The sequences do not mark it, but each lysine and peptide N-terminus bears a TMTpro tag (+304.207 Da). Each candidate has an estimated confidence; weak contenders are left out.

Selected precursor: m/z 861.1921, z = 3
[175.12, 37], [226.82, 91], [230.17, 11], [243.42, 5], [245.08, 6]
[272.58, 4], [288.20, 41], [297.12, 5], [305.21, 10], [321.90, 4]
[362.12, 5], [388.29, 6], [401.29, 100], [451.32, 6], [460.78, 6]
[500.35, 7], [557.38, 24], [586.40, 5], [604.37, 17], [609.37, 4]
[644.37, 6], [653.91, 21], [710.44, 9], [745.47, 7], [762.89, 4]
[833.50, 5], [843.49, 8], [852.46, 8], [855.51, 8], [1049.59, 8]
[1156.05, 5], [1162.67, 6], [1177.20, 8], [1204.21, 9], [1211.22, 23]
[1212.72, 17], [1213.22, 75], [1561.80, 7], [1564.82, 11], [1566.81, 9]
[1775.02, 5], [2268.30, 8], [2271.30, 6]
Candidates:
- AKAEAQVIIEQANKR (confidence 0.90)
Modified residues: only the fixed ones | Chemical formula: C95[13C]21H200N26[15N]6O32 | Calculated monoisotopic mass: 2580.5533 Da | Explained intensity: 21% | Backbone bonds with an ion: 6 of 14 | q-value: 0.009 | Neutral mass: 2580.554 Da | Order taken from the database: A1-Q6, Q11-K14
Fragment matches:
175.12 → y1
305.21 → tag ion
460.78 → y5++
604.37 → b6++
653.91 → b7++
710.44 → b8++
843.49 → y12-NH3++
855.51 → precursor-NH3+++
1049.59 → y6
1162.67 → y7
1204.21 → b14++

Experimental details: The digest was prepared with trypsin. Measurements were performed with Orbitrap Fusion Lumos as the instrument.